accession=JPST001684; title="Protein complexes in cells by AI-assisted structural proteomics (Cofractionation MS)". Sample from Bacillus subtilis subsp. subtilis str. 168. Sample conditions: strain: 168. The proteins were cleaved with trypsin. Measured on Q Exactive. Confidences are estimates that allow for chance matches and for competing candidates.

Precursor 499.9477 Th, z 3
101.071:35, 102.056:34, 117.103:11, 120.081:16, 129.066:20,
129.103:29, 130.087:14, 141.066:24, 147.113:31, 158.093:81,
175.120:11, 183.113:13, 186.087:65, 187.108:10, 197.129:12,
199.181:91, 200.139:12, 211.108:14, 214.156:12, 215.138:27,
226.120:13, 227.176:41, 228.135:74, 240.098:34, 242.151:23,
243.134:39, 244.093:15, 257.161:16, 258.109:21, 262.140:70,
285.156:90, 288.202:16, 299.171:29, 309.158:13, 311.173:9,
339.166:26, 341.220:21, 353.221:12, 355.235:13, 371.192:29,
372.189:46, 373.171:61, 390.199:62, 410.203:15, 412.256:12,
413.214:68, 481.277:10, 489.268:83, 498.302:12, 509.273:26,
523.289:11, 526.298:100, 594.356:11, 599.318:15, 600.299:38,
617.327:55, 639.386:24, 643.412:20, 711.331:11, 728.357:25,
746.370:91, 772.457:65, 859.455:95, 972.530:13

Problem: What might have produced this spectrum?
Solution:
- NAVQLLLEQVQDK, probability 99%

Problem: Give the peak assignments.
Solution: 526.298 is b(5), 859.455 is y(7), 746.370 is y(6), 199.181 is internal-LL-CO, 285.156 is b(3), 489.268 is y(4), 158.093 is a(2), 228.135 is internal-VQ, 262.140 is y(2), 413.214 is b(4), 186.087 is b(2), 390.199 is y(3), 373.171 is y(3)-NH3, 617.327 is y(5), 372.189 is y(3)-H2O, 227.176 is internal-LL, 243.134 is internal-LE, 600.299 is y(5)-NH3, 101.071 is Q immonium, 240.098 is internal-EQ-H2O, 102.056 is E immonium, 147.113 is y(1), 299.171 is internal-AVQ, 371.192 is internal-LEQ, 129.103 is y(1)-H2O, 215.138 is internal-LE-CO, 509.273 is b(5)-NH3, 728.357 is y(6)-H2O, 639.386 is b(6), 242.151 is internal-QL, 341.220 is internal-VQL, 258.109 is internal-EQ, 257.161 is a(3), 244.093 is internal-QD, 599.318 is y(5)-H2O, 130.087 is y(1)-NH3, 972.530 is y(8), 355.235 is internal-QLL, 498.302 is a(5), 412.256 is internal-AVQL, 200.139 is internal-VQ-CO, 214.156 is internal-QL-CO

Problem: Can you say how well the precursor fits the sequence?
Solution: With a calculated m/z of 499.9472, the error comes to +0.9 ppm.

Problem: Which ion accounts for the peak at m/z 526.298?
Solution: The peak at m/z 526.298 is b(5): the first 5 residues (NAVQL), charge 1+.

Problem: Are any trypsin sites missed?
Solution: Count: 0.

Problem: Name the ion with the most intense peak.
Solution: m/z 526.298 is due to b(5), that is, the first 5 residues (NAVQL), charge 1+.